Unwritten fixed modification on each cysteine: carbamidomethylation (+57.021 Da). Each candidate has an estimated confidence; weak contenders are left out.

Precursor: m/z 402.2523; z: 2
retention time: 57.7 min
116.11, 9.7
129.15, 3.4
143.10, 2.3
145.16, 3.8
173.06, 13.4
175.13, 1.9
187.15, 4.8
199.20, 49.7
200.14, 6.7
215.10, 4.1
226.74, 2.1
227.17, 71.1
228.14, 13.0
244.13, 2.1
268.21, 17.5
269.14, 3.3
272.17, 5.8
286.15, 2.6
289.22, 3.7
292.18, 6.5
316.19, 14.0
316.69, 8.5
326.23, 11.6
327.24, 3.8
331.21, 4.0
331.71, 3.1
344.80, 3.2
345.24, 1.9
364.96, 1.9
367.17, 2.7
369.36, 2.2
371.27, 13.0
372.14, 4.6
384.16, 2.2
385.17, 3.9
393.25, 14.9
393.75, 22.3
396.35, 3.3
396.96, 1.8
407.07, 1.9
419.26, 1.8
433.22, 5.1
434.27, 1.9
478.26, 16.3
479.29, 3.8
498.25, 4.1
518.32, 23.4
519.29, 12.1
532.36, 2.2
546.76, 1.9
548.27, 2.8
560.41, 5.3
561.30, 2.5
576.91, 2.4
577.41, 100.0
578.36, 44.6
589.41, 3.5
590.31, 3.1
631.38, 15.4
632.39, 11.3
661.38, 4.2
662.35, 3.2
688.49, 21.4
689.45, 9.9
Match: LIVAYKP
Assignment confidence: secure
Modified residues: none; Chemical formula: C40H66N8O9; Calculated mass: 802.4953 Da; Share of listed intensity explained: 57%; From protein: O-methyltransferase domain-containing protein (AB1Y20_013138, A0AB34IM92); Residues: 375-381; Organism: Prymnesium parvum
Labelled peaks:
116.11, 9.7 "y1"
129.15, 3.4 "n/a"
143.10, 2.3 "n/a"
145.16, 3.8 "n/a"
173.06, 13.4 "n/a"
175.13, 1.9 "n/a"
187.15, 4.8 "n/a"
199.20, 49.7 "a2"
200.14, 6.7 "n/a"
215.10, 4.1 "n/a"
226.74, 2.1 "n/a"
227.17, 71.1 "b2"
228.14, 13.0 "n/a"
244.13, 2.1 "y2"
268.21, 17.5 "n/a"
269.14, 3.3 "n/a"
272.17, 5.8 "n/a"
286.15, 2.6 "n/a"
289.22, 3.7 "y5 2+"
292.18, 6.5 "n/a"
316.19, 14.0 "n/a"
316.69, 8.5 "n/a"
326.23, 11.6 "b3"
327.24, 3.8 "n/a"
331.21, 4.0 "n/a"
331.71, 3.1 "n/a"
344.80, 3.2 "n/a"
345.24, 1.9 "n/a"
364.96, 1.9 "n/a"
367.17, 2.7 "n/a"
369.36, 2.2 "a4"
371.27, 13.0 "n/a"
372.14, 4.6 "n/a"
384.16, 2.2 "n/a"
385.17, 3.9 "n/a"
393.25, 14.9 "p-H2O 2+"
393.75, 22.3 "n/a"
396.35, 3.3 "n/a"
396.96, 1.8 "n/a"
407.07, 1.9 "n/a"
419.26, 1.8 "n/a"
433.22, 5.1 "n/a"
434.27, 1.9 "n/a"
478.26, 16.3 "y4"
479.29, 3.8 "y4 iso1"
498.25, 4.1 "n/a"
518.32, 23.4 "n/a"
519.29, 12.1 "n/a"
532.36, 2.2 "a5"
546.76, 1.9 "n/a"
548.27, 2.8 "n/a"
560.41, 5.3 "b5"
561.30, 2.5 "b5 iso1"
576.91, 2.4 "n/a"
577.41, 100.0 "y5"
578.36, 44.6 "y5 iso1"
589.41, 3.5 "n/a"
590.31, 3.1 "n/a"
631.38, 15.4 "n/a"
632.39, 11.3 "n/a"
661.38, 4.2 "n/a"
662.35, 3.2 "n/a"
688.49, 21.4 "b6"
689.45, 9.9 "b6 iso1"

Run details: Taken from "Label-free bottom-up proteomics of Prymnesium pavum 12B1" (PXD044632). Source species: Prymnesium parvum. Sample details: strain: 12B1; material: lyophilized cell pellet; extract: tryptic peptides (urea/SDS lysate). The proteins had been digested by trypsin. Instrument: Orbitrap Fusion (fragmentation by CID). Low-resolution MS/MS; allow 0.5 m/z on fragment masses.